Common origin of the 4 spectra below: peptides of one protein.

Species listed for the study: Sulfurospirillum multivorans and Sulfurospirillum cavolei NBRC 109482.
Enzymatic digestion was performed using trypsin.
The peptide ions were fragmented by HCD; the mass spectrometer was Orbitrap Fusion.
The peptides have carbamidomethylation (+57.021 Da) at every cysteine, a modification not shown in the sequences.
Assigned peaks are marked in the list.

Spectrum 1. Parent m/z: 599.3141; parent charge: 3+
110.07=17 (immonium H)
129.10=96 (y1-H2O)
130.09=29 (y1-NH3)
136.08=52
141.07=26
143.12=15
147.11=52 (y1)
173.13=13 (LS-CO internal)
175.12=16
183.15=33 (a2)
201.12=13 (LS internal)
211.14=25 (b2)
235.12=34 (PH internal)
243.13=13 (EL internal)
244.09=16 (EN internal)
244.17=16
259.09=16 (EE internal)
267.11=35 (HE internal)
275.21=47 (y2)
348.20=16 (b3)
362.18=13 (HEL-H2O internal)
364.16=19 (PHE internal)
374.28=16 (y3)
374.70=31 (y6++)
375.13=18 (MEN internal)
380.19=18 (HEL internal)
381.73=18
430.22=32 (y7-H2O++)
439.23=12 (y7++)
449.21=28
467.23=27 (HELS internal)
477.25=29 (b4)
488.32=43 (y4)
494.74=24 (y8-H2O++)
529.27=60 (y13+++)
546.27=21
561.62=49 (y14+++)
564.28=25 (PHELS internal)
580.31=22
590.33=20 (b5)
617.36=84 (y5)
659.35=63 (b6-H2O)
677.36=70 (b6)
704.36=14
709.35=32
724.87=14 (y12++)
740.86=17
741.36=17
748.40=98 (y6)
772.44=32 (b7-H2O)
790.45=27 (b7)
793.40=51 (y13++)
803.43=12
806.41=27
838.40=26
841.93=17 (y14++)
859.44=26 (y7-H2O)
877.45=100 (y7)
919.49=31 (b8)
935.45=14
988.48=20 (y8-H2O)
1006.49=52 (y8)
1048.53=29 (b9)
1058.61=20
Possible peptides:
1. LPHELSLEEMENVKK	0.99

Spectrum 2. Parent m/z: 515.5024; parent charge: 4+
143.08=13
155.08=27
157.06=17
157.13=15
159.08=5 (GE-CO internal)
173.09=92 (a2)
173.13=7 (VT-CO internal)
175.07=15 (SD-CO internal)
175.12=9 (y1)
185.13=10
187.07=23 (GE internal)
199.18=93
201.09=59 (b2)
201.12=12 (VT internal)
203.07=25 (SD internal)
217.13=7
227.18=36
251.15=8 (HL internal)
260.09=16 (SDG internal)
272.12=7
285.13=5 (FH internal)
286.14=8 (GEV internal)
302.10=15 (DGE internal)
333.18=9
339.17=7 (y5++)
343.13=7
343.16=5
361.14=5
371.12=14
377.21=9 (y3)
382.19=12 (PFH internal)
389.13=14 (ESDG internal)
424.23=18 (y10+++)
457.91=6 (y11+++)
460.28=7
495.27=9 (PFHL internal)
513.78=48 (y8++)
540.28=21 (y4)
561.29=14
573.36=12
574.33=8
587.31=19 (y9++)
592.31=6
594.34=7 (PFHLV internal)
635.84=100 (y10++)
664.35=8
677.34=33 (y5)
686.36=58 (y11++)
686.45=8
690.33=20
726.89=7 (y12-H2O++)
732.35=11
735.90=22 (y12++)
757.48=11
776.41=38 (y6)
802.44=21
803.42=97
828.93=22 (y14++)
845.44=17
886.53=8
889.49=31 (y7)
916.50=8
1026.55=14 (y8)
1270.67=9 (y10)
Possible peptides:
1. AESDGEVTPFHLVHYTTR	0.99

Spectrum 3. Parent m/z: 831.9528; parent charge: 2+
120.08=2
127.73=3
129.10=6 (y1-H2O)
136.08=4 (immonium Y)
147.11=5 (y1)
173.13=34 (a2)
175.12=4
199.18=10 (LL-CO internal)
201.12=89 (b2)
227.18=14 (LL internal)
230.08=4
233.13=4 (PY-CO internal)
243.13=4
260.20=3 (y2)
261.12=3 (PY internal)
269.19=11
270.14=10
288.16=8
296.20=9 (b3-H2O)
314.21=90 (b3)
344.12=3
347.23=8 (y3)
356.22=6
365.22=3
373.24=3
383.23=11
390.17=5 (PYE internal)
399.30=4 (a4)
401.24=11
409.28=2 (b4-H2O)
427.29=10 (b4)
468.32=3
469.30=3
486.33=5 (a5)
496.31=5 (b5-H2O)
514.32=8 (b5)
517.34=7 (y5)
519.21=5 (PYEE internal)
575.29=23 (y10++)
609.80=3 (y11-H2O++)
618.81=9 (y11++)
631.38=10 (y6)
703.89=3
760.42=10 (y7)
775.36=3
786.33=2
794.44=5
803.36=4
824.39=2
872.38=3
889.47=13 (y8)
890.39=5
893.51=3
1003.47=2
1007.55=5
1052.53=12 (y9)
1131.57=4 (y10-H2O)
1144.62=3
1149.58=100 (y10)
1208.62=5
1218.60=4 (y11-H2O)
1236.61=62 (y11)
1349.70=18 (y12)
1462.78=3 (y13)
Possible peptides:
1. SLLLSPYEENGLSLK	0.99

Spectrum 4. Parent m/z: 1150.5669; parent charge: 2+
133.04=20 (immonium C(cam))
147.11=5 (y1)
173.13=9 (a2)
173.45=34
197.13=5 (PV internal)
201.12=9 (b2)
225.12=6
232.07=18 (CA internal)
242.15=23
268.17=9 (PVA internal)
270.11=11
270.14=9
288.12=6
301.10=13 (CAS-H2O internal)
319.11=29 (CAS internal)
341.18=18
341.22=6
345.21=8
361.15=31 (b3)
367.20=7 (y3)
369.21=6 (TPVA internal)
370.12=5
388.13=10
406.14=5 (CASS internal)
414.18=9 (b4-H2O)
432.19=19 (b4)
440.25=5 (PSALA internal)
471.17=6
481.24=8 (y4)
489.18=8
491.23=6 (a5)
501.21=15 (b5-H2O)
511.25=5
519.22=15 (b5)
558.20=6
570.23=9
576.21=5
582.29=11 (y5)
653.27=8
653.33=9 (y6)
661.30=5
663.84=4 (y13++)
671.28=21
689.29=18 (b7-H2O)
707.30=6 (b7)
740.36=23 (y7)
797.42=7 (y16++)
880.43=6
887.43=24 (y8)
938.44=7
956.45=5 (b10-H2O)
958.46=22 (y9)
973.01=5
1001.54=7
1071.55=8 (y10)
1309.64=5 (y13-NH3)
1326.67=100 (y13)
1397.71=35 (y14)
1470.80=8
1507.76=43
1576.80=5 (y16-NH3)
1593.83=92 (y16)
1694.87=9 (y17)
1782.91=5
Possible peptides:
1. SICASSTPVAPSALAFSATNGYK	0.99

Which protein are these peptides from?
NADPH dehydrogenase (namA, A0AA86DXK0, Sulfurospirillum multivorans).

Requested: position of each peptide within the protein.
SLLLSPYEENGLSLK (2-16), AESDGEVTPFHLVHYTTR (29-46), SICASSTPVAPSALAFSATNGYK (108-130), LPHELSLEEMENVKK (131-145).

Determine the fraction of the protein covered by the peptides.
71 of 342 residues, which is 21%.